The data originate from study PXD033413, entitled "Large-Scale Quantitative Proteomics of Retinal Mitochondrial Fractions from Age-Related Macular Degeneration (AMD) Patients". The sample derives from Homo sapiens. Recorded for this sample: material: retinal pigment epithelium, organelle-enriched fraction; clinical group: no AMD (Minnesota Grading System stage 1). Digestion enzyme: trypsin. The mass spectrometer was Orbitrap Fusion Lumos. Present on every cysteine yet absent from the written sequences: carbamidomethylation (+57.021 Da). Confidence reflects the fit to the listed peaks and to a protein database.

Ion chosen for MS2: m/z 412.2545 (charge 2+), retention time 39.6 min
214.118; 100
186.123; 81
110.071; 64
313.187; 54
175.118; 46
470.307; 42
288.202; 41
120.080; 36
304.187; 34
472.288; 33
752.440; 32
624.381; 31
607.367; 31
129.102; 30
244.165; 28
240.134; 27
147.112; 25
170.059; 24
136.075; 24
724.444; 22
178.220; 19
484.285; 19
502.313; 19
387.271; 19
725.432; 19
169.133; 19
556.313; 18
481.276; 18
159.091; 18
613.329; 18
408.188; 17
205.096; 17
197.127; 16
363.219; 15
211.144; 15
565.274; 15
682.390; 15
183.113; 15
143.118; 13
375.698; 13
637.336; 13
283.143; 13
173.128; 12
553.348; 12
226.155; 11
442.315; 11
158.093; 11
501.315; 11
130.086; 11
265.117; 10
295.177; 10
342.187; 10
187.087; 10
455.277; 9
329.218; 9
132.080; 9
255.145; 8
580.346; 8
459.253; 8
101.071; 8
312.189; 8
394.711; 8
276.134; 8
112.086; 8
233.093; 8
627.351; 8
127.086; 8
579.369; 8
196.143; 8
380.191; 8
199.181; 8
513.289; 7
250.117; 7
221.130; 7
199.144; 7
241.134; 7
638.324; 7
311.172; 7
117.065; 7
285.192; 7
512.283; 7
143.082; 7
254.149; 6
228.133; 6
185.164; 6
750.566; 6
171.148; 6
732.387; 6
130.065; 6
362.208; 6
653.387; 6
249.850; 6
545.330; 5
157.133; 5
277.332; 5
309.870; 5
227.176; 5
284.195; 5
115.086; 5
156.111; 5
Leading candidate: no reliable match
Observed mass: 822.494 Da